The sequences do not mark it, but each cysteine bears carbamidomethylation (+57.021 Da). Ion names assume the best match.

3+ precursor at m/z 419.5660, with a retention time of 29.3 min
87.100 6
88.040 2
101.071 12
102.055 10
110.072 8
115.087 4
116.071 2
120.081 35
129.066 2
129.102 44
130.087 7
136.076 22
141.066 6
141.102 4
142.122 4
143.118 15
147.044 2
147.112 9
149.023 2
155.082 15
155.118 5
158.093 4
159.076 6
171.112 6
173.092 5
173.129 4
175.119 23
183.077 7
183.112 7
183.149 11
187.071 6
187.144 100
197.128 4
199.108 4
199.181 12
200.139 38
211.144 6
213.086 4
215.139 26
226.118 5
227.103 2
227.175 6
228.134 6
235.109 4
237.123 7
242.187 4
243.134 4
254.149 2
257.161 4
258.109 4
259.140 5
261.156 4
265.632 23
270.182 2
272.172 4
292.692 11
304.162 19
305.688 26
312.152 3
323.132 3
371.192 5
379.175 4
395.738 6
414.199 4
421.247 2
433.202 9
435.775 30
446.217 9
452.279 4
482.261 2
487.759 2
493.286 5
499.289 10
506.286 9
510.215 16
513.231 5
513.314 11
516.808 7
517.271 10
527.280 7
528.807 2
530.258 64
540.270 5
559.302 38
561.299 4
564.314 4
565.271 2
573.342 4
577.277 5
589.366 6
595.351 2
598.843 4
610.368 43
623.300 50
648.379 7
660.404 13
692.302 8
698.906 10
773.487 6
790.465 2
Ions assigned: 147.112 -> y(1) | 261.156 -> y(2) | 589.366 -> y(5) | 660.404 -> y(6) | 773.487 -> y(7) | 435.775 -> y(8)(2+) | 493.286 -> y(9)(2+) | 528.807 -> y(10)(2+) | 129.102 -> y(1)-H2O | 130.087 -> y(1)-NH3 | 183.077 -> b(2)-H2O | 102.055 -> a(1) | 173.092 -> a(2) | 88.040 -> D immonium
Peptide: EAADPLASKLNK - very likely
Formula: C54H93N15O19
Monoisotopic mass: 1255.6772 Da
Error: -0.8 ppm
Share of listed intensity explained: 14%
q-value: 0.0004
Order not fixed by the main ion series: E1-A2, S8-L10

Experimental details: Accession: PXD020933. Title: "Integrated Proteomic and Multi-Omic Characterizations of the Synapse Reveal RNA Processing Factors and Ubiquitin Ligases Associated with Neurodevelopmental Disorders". The study's record names Homo sapiens and Mus musculus. Experimental condition: strain: hiPSC-derived induced neurons; material: induced neurons; time: 3 weeks; extract: postsynaptic density fraction. For digestion, trypsin was used. Fragmentation by HCD; spectra measured on Q Exactive.